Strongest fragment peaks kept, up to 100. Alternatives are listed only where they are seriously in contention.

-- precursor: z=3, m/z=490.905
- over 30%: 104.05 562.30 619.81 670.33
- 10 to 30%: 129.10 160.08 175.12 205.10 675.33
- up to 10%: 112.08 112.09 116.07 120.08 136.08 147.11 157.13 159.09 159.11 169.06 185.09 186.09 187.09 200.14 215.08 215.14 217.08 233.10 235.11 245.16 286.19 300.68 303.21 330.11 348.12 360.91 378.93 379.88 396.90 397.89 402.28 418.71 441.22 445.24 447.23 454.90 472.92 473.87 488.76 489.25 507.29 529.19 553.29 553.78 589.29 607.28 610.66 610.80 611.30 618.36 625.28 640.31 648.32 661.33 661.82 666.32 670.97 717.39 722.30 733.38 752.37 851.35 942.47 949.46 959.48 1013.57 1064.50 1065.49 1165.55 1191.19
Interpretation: MTDFSRDESVKR (99%)
Molecular formula: C60H99N19O22S
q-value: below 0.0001
Order taken from the database: none
Labelled peaks:
| m/z | ion |
|---|---|
| 104.05 | immonium M |
| 112.09 | immonium R-17 |
| 120.08 | immonium F |
| 175.12 | y(1) |
| 205.10 | a(2) |
| 215.08 | b(2)-18 |
| 217.08 | int. TD |
| 233.10 | b(2) |
| 235.11 | int. FS |
| 245.16 | y(4)^2 |
| 286.19 | y(2)-17 |
| 300.68 | y(5)-18^2 |
| 303.21 | y(2) |
| 330.11 | b(3)-18 |
| 348.12 | b(3) |
| 402.28 | y(3) |
| 445.24 | y(7)^2 |
| 447.23 | y(11)^3 |
| 488.76 | y(8)^2 |
| 553.29 | y(9)-18^2 |
| 553.78 | y(9)-17^2 |
| 562.30 | y(9)^2 |
| 610.80 | y(10)-18^2 |
| 611.30 | y(10)-17^2 |
| 618.36 | y(5) |
| 619.81 | y(10)^2 |
| 661.33 | y(11)-18^2 |
| 661.82 | y(11)-17^2 |
| 670.33 | y(11)^2 |
| 733.38 | y(6) |
| 959.48 | y(8)-17 |

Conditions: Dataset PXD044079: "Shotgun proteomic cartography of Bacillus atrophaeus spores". Sample origin: Bacillus atrophaeus ATCC 9372. The digest was prepared with trypsin. For these measurements the instrument was Q Exactive HF.